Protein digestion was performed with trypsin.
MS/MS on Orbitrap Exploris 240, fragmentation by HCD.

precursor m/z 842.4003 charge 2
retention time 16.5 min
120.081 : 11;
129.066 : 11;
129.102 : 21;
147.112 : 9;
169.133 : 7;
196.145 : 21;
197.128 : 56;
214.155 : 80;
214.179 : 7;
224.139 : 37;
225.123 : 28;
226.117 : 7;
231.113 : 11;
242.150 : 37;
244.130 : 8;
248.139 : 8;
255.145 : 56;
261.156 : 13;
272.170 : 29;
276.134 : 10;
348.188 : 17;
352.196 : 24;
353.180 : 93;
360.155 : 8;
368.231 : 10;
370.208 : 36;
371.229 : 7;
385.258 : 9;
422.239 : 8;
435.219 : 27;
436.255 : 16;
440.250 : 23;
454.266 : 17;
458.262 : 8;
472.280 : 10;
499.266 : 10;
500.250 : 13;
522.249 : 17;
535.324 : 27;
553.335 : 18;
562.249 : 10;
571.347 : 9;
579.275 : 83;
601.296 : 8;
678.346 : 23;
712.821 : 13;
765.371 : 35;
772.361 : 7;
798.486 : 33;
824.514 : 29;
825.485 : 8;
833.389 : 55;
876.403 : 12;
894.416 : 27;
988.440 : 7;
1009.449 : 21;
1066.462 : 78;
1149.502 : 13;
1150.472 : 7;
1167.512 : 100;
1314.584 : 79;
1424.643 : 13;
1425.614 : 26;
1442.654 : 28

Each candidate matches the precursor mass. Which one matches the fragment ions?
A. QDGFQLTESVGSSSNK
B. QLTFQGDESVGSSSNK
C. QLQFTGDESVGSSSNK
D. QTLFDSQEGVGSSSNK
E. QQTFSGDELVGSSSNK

C = QLQFTGDESVGSSSNK. b and y ions that find a matching peak: 9 for A, 13 for B, 16 for C, 7 for D and 7 for E.

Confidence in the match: firm, 99%
Fragment assignments: 120.081: imm(F), 129.102: y1-18, 147.112: y1, 214.155: a2, 224.139: b2-18, 225.123: b2-17, 242.150: b2, 244.130: y2-17, 248.139: int QF-28, 261.156: y2, 276.134: int QF, 348.188: y3, 352.196: b3-18, 353.180: b3-17, 370.208: b3, 435.219: y4, 499.266: b4-18, 500.250: b4-17, 522.249: y5, 562.249: y6-17, 579.275: y6, 601.296: b5-17, 678.346: y7, 712.821: y14-18^2, 765.371: y8, 772.361: b7-18, 833.389: p-18^2, 876.403: y9-18, 894.416: y9, 988.440: b9-18, 1009.449: y10, 1066.462: y11, 1149.502: y12-18, 1150.472: y12-17, 1167.512: y12, 1314.584: y13, 1424.643: y14-18, 1425.614: y14-17, 1442.654: y14